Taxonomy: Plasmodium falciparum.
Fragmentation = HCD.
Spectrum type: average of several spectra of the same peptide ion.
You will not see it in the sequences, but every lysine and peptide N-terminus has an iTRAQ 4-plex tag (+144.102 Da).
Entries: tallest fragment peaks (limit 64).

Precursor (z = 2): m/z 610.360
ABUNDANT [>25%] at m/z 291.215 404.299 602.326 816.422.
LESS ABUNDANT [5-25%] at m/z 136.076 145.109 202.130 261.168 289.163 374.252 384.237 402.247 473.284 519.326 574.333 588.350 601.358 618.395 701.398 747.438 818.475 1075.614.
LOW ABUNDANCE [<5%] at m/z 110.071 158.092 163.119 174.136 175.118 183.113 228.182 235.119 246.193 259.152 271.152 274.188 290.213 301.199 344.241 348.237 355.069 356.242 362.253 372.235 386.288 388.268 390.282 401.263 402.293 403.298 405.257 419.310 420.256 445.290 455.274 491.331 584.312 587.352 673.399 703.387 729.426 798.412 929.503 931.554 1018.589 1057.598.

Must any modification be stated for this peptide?
Nope.

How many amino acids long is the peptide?
Length: 9 residues.

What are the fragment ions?
404.299  y2
291.215  y1
602.326  b5
816.422  b7
374.252  a3
402.247  b3
473.284  b4
519.326  y3
618.395  y4
818.475  y6
289.163  b2
145.109  tag ion
747.438  y5
601.358  precursor-H2O 2+
701.398  b6
202.130  b1
261.168  a2
384.237  b3-H2O
574.333  a5
174.136  a1
729.426  y5-H2O
271.152  b2-H2O
445.290  a4
1018.589  y8
931.554  y7
798.412  b7-H2O
274.188  y1-NH3
929.503  b8
455.274  b4-H2O
584.312  b5-H2O
386.288  y2-H2O
673.399  a6

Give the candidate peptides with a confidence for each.
GSLAEVDLK
Confidence: confident, 99%

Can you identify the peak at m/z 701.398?
That's b6 at m/z 701.398, in other words the first 6 residues (GSLAEV), charge 1+.

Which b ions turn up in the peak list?
b1, b2, b3, b4, b5, b6, b7 and b8.

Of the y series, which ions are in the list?
y1, y2, y3, y4, y5, y6, y7 and y8.